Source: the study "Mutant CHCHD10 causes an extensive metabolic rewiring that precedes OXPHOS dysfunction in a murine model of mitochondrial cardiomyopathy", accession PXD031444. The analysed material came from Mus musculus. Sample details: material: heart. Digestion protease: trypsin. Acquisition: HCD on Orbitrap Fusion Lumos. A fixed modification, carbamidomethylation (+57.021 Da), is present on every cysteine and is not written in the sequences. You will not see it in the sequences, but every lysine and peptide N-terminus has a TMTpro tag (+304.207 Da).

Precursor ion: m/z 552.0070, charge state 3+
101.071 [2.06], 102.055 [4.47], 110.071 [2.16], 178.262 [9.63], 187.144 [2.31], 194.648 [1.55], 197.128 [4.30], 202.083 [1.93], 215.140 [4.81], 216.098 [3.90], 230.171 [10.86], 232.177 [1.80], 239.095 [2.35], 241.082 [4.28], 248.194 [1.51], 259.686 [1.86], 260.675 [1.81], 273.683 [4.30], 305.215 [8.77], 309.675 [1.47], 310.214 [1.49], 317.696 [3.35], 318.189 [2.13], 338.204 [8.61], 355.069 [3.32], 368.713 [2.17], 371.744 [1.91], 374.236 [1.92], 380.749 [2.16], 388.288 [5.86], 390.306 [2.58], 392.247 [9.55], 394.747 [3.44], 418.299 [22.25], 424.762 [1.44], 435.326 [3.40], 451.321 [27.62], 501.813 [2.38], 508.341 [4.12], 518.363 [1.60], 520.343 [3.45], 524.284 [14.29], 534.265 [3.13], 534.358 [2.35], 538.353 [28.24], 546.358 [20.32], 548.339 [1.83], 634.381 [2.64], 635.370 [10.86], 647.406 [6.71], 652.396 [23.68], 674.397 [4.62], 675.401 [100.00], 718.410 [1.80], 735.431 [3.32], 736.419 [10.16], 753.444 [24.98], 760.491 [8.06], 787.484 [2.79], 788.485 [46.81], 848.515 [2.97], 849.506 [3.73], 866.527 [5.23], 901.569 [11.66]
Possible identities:
- LQEILTNSK | 99%
Chemical formula: C61[13C]14H130N14[15N]4O22
Calculated monoisotopic mass: 1652.9958 Da
Precursor error: +2.0 ppm
Explained intensity: 77%
Cleavages seen: 8 of 8
Organism: Mus musculus
Observed mass: 1652.999 Da
Residues whose order the peaks leave open: none
Fragment ions:
101.071 → immonium Q
102.055 → immonium E
187.144 → LT-CO internal
197.128 → LT-H2O internal
202.083 → NS internal
215.140 → LT internal
216.098 → TN internal
260.675 → y2-H2O²⁺
305.215 → whole tag
317.696 → y3-H2O²⁺
318.189 → y3-NH3²⁺
368.713 → y4-NH3²⁺
390.306 → a1
418.299 → b1
424.762 → y5-H2O²⁺
451.321 → y1
518.363 → a2
520.343 → y2-H2O
538.353 → y2
546.358 → b2
634.381 → y3-H2O
635.370 → y3-NH3
647.406 → a3
652.396 → y3
675.401 → b3
735.431 → y4-H2O
736.419 → y4-NH3
753.444 → y4
760.491 → a4
788.485 → b4
848.515 → y5-H2O
849.506 → y5-NH3
866.527 → y5
901.569 → b5